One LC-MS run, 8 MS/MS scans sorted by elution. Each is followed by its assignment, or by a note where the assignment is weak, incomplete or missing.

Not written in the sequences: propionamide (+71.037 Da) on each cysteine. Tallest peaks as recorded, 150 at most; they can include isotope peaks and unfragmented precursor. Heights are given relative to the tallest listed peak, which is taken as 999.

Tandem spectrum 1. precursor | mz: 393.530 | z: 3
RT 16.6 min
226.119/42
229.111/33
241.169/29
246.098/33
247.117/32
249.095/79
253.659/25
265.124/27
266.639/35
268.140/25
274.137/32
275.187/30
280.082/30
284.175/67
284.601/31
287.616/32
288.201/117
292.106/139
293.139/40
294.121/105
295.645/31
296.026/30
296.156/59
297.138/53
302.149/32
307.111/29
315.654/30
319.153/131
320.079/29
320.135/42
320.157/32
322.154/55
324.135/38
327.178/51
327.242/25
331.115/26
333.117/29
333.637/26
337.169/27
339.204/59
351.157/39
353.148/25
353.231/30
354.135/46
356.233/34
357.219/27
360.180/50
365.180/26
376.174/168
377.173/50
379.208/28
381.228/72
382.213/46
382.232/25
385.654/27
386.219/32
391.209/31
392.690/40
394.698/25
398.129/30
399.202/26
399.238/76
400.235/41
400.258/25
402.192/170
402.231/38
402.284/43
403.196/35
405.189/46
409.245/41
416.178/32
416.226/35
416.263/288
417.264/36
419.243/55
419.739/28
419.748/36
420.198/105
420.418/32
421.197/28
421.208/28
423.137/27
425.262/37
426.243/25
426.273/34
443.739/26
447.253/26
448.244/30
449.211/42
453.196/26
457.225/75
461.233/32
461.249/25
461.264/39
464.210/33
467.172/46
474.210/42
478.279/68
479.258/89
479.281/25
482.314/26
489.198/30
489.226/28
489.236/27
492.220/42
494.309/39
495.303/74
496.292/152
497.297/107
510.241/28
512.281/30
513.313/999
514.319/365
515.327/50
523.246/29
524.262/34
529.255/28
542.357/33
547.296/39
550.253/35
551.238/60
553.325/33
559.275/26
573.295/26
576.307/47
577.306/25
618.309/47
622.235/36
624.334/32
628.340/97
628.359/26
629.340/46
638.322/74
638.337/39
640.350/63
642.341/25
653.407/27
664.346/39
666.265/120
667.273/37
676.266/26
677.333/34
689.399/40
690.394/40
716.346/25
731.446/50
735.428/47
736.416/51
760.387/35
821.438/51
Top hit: QAHT[Dehydrated]MDPQLR
Match probability: 85%
Peak identities: {"288.20": "y2 +LR", "416.26": "y3 +Q", "513.31": "y4 +P", "628.34": "y5 +D", "420.20": "b4", "551.24": "b5 +M", "666.27": "b6 +D", "333.64": "b6 2+", "399.24": "y3-NH3", "495.30": "y4-H2O", "496.29": "y4-NH3", "319.15": "b3-H2O", "320.14": "b3-NH3", "402.19": "b4-H2O", "523.25": "a5", "339.20": "PQL internal", "467.17": "HT[Dehydrated]MD internal", "320.16": "b3-H2O 13C", "403.20": "b4-H2O 13C", "417.26": "y3 13C", "421.20": "b4 13C", "497.30": "y4-NH3 13C", "514.32": "y4 13C", "515.33": "y4 13C2", "629.34": "y5 13C", "667.27": "b6 13C"}

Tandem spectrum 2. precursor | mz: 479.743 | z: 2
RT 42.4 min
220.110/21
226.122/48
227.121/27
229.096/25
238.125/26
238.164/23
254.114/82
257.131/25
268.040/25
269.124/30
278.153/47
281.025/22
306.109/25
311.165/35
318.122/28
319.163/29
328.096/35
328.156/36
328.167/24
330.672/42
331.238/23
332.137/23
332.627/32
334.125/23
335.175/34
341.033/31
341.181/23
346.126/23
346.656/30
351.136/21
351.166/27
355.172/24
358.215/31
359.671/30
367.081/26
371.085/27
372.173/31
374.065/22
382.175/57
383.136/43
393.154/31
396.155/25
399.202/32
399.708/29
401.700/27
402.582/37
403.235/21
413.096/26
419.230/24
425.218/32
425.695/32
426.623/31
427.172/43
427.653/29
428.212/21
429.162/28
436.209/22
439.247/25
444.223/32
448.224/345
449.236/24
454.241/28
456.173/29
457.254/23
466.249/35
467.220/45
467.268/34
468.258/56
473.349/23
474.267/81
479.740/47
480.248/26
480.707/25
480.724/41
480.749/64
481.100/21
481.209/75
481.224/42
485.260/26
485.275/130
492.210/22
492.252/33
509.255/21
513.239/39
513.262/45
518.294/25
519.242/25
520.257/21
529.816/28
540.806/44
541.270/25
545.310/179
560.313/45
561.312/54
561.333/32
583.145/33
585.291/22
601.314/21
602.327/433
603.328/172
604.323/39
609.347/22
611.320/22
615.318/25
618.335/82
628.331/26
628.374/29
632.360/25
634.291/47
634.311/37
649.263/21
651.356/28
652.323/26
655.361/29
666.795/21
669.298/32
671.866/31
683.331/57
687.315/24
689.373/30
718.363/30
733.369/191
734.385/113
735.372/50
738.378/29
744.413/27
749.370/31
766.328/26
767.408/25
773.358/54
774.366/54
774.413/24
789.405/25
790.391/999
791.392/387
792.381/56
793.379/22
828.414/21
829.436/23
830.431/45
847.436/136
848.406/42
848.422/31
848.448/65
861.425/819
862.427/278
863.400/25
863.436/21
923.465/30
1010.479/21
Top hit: PAGMGAGLER
Match probability: 99%
Peak identities: {"474.27": "y4", "545.31": "y5 +A", "602.33": "y6 +G", "733.37": "y7 +M", "790.39": "y8 +G", "861.43": "y9 +A", "226.12": "b3 +PAG", "585.29": "y6-NH3", "773.36": "y8-NH3", "479.74": "prec 2+", "603.33": "y6 13C", "774.37": "y8-NH3 13C", "791.39": "y8 13C", "862.43": "y9 13C", "863.44": "y9 13C2"}

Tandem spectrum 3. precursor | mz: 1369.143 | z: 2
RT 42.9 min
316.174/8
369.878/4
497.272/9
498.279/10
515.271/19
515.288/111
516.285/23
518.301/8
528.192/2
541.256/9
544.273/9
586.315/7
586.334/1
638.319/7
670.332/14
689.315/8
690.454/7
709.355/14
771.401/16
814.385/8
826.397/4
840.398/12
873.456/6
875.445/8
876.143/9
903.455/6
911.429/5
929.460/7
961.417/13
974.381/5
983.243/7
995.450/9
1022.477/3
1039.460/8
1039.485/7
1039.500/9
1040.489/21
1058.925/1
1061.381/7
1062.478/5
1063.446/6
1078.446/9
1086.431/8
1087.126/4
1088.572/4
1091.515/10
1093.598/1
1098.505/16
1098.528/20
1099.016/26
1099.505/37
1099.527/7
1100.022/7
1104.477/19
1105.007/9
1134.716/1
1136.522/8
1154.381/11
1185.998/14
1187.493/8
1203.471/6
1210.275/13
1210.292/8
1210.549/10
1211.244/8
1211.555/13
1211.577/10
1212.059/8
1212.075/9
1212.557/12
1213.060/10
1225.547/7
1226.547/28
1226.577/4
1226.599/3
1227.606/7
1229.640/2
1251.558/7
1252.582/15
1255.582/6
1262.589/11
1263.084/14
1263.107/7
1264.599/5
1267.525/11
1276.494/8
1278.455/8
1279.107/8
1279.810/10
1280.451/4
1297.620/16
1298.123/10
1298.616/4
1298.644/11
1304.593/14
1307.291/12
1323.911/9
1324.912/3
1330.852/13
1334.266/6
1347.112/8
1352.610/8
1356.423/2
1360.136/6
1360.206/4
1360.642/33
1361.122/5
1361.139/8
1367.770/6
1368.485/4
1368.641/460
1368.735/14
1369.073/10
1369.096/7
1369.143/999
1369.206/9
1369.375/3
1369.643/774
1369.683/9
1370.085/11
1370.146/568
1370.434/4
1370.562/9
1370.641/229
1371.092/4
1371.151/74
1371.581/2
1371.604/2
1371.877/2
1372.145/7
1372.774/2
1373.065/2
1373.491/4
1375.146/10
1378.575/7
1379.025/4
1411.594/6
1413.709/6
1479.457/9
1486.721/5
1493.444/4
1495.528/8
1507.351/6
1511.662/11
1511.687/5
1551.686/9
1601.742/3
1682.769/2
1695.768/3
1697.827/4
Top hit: AAATPEPAMAQPDSTAPEGATGQAPPSSK via the M+1 peak
Match probability: 50%
Peak identities: {"515.29": "y5", "586.32": "y6 +A", "771.40": "y8 +GQ", "1226.58": "y13", "1297.62": "y14 +A", "1697.83": "y18", "1098.51": "y23 2+", "1211.56": "y25 2+ +PE", "541.26": "b6", "638.32": "b7 +P", "709.36": "b8 +A", "840.40": "b9 +M", "911.43": "b10 +A", "1039.49": "b11 +Q", "1136.52": "b12 +P", "1251.56": "b13 +D", "497.27": "y5-H2O", "1022.48": "b11-NH3", "1360.14": "prec-NH3 2+", "1368.64": "prec 2+", "1040.49": "b11 13C", "1099.02": "y23 2+ 13C", "1099.53": "y23 2+ 13C2", "1100.02": "y23 2+ 13C3", "1212.06": "y25 2+ 13C", "1212.56": "y25 2+ 13C2", "1213.06": "y25 2+ 13C3", "1298.62": "y14 13C", "1360.64": "prec-NH3 2+ 13C", "1361.14": "prec-NH3 2+ 13C2"}

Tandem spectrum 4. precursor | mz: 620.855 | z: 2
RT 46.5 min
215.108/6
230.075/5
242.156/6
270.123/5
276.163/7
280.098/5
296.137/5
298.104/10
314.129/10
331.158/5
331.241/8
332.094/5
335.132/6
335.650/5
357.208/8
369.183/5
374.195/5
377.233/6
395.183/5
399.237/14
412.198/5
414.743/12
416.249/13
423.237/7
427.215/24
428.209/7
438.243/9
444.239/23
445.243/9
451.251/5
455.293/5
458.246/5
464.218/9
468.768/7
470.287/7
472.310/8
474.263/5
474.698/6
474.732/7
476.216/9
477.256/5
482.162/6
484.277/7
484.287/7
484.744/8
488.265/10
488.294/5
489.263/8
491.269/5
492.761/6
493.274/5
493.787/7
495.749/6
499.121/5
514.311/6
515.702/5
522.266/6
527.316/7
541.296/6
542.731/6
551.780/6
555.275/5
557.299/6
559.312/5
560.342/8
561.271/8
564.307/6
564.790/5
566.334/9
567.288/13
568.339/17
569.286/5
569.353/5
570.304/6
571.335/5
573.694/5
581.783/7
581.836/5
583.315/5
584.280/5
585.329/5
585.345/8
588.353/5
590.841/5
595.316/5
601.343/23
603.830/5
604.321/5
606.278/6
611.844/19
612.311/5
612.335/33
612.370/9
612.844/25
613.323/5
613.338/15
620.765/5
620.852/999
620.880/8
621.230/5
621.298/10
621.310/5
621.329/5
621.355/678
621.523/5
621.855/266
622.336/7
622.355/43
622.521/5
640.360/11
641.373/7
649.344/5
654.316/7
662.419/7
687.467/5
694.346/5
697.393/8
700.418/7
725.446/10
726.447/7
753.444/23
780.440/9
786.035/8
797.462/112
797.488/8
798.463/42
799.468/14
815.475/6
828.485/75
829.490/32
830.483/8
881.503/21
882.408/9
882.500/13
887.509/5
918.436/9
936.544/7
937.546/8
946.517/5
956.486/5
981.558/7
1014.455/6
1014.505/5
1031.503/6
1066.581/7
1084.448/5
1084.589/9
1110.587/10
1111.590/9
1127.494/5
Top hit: LCRPVLQQGR
Match probability: 99%
Peak identities: {"601.34": "y5", "700.42": "y6 +V", "797.46": "y7 +P", "399.24": "y7 2+", "564.31": "y9 2+ +CR", "444.24": "b3 +LCR", "541.30": "b4 +P", "640.36": "b5 +V", "753.44": "b6 +L", "881.50": "b7 +Q", "1066.58": "b9 +QG", "780.44": "y7-NH3", "936.54": "y8-NH3", "468.77": "y8-NH3 2+", "1110.59": "y9-NH3", "270.12": "b2-H2O", "427.22": "b3-NH3", "416.25": "a3", "725.45": "a6", "611.84": "prec-H2O 2+", "612.34": "prec-NH3 2+", "620.85": "prec 2+", "428.21": "CRP internal", "566.33": "PVLQQ internal", "445.24": "b3 13C", "726.45": "a6 13C", "798.46": "y7 13C", "799.47": "y7 13C2", "882.50": "b7 13C", "937.55": "y8-NH3 13C", "1111.59": "y9-NH3 13C"}

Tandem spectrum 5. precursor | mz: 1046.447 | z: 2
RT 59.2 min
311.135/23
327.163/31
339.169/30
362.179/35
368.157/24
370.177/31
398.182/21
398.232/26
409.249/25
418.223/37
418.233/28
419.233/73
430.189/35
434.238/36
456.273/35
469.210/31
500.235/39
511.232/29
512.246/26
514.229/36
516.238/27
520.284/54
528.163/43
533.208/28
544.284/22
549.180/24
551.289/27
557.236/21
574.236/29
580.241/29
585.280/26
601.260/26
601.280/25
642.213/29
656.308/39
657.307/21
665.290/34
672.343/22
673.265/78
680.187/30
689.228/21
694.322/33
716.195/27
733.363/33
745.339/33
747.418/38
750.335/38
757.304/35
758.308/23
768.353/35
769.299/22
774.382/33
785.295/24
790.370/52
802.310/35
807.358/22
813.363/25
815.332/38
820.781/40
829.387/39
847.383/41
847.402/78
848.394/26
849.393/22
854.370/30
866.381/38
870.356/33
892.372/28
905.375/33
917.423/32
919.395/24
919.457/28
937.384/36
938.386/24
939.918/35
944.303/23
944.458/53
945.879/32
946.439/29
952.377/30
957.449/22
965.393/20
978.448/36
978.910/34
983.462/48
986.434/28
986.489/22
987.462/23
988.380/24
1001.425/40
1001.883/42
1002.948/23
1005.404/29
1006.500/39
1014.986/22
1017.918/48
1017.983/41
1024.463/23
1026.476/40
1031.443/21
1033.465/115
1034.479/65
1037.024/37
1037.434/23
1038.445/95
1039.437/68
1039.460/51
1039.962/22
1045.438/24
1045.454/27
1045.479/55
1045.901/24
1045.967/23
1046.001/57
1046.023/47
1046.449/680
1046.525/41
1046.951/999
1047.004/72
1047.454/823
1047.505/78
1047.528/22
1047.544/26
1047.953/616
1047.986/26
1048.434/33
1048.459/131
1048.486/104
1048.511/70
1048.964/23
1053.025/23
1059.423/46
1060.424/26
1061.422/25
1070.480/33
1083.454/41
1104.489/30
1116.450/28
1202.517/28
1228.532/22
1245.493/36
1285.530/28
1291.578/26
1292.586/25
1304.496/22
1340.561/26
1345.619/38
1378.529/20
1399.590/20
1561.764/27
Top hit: GPGSECAEWAWGPCTPSSK
Match probability: 85%
Peak identities: {"418.23": "y4", "790.37": "y7 +PCT", "847.40": "y8 +G", "1033.47": "y9 +W", "1017.92": "y18 2+", "673.27": "b7", "802.31": "b8 +E", "988.38": "b9 +W", "1059.42": "b10 +A", "1245.49": "b11 +W", "1399.59": "b13 +GP", "829.39": "y8-H2O", "1037.43": "prec-H2O 2+", "1046.45": "prec 2+", "1046.95": "prec 2+ 13C", "1047.45": "prec 2+ 13C2", "1060.42": "b10 13C", "1061.42": "b10 13C2"}

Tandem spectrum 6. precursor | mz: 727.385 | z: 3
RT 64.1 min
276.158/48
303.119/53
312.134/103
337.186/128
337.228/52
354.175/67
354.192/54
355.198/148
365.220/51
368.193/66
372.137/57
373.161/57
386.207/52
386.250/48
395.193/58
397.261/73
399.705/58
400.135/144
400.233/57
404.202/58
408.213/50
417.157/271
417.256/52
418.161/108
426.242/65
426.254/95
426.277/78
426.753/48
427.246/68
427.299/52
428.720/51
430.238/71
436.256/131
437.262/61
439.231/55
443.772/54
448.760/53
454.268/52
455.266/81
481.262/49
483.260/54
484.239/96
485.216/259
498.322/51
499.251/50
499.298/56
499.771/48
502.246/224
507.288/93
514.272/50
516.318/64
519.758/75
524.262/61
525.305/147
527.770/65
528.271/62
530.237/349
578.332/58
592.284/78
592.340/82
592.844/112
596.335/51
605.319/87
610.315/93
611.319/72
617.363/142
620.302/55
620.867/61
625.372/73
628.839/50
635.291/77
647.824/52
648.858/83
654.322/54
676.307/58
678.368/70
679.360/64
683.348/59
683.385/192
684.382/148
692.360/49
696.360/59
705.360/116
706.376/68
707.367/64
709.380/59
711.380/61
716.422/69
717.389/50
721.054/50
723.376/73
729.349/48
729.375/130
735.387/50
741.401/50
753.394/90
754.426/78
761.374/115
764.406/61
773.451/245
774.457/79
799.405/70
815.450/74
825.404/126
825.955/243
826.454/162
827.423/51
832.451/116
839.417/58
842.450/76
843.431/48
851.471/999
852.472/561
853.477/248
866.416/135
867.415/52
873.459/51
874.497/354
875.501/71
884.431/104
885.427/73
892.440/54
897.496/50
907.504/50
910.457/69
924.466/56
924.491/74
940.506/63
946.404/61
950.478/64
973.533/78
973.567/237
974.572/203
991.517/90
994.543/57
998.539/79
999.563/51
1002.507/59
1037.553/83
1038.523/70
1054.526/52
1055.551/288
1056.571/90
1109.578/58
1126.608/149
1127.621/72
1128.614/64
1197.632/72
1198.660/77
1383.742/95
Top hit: AGCNIPVASVAAGFPAGQTHLK
Match probability: 99%
Peak identities: {"397.26": "y3 +HLK", "683.39": "y6 +GQT", "754.43": "y7 +A", "851.47": "y8 +P", "426.24": "y8 2+", "998.54": "y9 +F", "499.77": "y9 2+", "1055.55": "y10 +G", "1126.61": "y11 +A", "1197.63": "y12 +A", "648.86": "y13 2+ +V", "1383.74": "y14 +S", "825.96": "y17 2+ +PVA", "303.12": "b3 +AGC", "417.16": "b4 +N", "530.24": "b5 +I", "884.43": "b9", "1054.53": "b11 +VA", "1037.55": "y10-H2O", "1038.52": "y10-NH3", "1109.58": "y11-NH3", "400.14": "b4-NH3", "866.42": "b9-H2O", "502.25": "a5", "354.18": "PAGQ internal", "355.20": "PVAS internal", "454.27": "PVASV internal", "525.31": "PVASVA internal", "592.28": "PAGQTH internal", "418.16": "b4 13C", "826.45": "y17 2+ 13C", "852.47": "y8 13C", "853.48": "y8 13C2", "867.42": "b9-H2O 13C", "885.43": "b9 13C", "1127.62": "y11 13C"}

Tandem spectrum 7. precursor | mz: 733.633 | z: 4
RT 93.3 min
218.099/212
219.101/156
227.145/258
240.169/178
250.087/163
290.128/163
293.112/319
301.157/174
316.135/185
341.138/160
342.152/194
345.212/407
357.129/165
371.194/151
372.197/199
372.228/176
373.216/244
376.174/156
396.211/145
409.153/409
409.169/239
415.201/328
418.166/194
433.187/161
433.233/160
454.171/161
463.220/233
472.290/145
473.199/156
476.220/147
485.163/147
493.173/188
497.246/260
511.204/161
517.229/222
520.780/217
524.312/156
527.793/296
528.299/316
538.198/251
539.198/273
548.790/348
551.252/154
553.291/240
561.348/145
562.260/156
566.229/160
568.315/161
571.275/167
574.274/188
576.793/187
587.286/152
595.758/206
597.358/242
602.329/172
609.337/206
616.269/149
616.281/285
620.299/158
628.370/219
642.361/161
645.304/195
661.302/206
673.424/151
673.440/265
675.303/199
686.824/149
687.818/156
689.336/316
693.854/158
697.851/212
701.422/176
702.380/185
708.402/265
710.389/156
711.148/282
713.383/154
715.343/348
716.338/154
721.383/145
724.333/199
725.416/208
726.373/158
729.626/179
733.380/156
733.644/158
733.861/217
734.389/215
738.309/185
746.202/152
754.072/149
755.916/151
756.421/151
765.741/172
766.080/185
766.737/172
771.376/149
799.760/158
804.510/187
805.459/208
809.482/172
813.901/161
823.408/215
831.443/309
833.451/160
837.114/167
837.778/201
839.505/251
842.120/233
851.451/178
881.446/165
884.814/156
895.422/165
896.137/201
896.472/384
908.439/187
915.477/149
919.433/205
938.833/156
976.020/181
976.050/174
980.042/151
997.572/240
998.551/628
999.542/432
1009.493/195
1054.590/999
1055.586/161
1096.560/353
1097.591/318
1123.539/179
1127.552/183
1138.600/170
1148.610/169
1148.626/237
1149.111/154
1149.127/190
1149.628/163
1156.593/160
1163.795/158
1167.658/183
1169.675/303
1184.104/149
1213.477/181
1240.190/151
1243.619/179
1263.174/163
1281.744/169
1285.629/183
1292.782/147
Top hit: CAYEVTQAN[Deamidated]GKWEVLIGSTHILTPTK
Match probability: 80%
Could also be: CAYEVTQ[Deamidated]ANGKWEVLIGSTHILTPTK (5%)
Peak identities for the leading candidate: {"345.21": "y3 +PTK", "809.48": "y7", "997.57": "y9 +ST", "1054.59": "y10 +G", "527.79": "y10 2+", "1167.66": "y11 +I", "1097.59": "y20 2+", "765.74": "y21 3+ +T", "896.14": "y24 3+ +YEV", "409.15": "b3 +CAY", "538.20": "b4 +E", "738.31": "b6 +VT", "1243.62": "b22 2+", "1285.63": "b23-NH3 2+", "218.10": "a2", "528.30": "y10 2+ 13C", "766.08": "y21 3+ 13C", "896.47": "y24 3+ 13C", "1055.59": "y10 13C"}

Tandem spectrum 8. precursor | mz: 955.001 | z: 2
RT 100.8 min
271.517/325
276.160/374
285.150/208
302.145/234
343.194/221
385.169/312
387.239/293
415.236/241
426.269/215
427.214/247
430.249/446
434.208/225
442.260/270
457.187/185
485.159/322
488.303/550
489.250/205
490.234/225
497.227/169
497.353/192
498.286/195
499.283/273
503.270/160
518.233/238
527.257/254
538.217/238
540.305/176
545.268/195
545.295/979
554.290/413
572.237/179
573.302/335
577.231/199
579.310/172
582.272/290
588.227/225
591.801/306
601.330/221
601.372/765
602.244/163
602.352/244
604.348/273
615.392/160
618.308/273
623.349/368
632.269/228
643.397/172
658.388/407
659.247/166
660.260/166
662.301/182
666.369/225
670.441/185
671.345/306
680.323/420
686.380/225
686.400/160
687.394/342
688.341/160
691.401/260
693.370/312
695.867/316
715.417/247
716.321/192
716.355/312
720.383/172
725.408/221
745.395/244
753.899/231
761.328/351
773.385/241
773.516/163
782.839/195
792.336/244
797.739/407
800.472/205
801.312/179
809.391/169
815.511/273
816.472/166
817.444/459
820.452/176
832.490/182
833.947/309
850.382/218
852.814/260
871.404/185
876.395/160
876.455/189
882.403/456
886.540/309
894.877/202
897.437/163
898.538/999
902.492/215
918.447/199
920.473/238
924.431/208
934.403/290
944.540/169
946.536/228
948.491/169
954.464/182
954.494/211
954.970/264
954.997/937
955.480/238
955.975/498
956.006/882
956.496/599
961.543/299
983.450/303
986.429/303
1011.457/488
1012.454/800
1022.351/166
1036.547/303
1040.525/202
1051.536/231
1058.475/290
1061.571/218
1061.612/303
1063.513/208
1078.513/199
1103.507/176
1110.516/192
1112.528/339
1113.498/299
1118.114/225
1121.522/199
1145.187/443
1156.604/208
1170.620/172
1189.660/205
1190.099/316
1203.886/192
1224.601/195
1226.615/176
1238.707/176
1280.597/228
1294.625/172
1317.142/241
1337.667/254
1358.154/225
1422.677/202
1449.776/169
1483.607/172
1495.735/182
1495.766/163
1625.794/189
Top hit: PFGISALIVGFDFDGTPR
Match probability: 50%
Peak identities: {"430.25": "y4", "545.27": "y5 +D", "1011.46": "y9", "1110.52": "y10 +V", "302.15": "b3 +PFG", "415.24": "b4 +I", "573.30": "b6 +SA", "686.38": "b7 +L", "898.54": "b9 +IV", "527.26": "y5-H2O", "497.23": "y9-H2O 2+", "695.87": "y13-NH3 2+", "387.24": "a4", "658.39": "a7", "955.00": "prec 2+"}

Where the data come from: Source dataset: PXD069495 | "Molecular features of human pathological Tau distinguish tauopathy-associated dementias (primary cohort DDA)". Sample organism: Homo sapiens. Sample conditions: material: cerebral cortex; clinical group: Alzheimer disease; extract: sarkosyl-insoluble fraction. The protein sample was treated with trypsin for digestion. For these measurements the instrument was timsTOF Pro.